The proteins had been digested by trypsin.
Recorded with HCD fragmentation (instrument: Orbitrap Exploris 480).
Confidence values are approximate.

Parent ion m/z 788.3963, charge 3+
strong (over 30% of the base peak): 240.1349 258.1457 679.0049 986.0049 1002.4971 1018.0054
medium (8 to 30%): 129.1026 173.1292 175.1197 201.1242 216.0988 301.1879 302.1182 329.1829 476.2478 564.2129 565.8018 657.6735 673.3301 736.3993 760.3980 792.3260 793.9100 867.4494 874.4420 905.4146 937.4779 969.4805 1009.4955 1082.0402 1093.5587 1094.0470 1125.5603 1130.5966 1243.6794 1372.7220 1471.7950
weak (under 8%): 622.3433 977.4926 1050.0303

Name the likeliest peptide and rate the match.
ISGAPGM(ox)FDVQ(deam)IKQNGNLATER, 0.90; or ISGAP(ox)GMFDVQ(deam)IKQNGNLATER, 0.10
Localization is not certain.

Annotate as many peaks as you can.
ion	m/z
y1	175.12
y4	476.25
y7	760.40
y8	874.44
y9	1002.50
y10	1130.60
y10^2	565.80
y11	1243.68
y11^2	622.34
y12	1372.72
y13	1471.80
y13^2	736.40
y14^2	793.91
y15^2	867.45
y17^2	969.48
y18^2	1018.01
y20^2	1082.04
b2	201.12
b3	258.15
b4	329.18
y17-CH4SO^2	937.48
y18-CH4SO^2	986.00
y18-NH3^2	1009.50
y20-CH4SO^2	1050.03
b3-H2O	240.13
a2	173.13
a4	301.19
internal-SGA	216.10
internal-PGM(ox)	302.12
internal-PGM(ox)FD	564.21

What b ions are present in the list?
b2, b3 and b4.

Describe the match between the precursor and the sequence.
With a calculated m/z of 788.3935, the error comes to +3.5 ppm.

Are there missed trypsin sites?
Total missed: 1 (after K13).